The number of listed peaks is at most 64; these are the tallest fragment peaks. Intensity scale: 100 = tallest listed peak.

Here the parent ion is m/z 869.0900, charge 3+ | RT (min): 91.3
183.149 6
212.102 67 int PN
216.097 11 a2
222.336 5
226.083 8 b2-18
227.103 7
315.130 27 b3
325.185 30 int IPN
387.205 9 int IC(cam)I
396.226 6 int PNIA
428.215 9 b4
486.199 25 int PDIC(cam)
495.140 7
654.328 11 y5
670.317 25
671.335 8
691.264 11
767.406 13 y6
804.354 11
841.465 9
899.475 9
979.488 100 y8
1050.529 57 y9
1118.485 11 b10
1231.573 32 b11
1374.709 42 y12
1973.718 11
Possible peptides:
1. NEALKSEEGC(cam)IPNIAPDIC(cam)IAYK: 90%
Chemical formula: C112H181N29O38S2
Bond coverage: 8 of 22
Order not fixed by the main ion series: N1-A3, K5-C10, P12-I14, P16-D17, C19-K23

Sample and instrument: The specimen is from Homo sapiens. Experimental condition: material: cultured cells; fraction: HILIC fraction 13. Protease for the digest: trypsin. Dissociation method: HCD.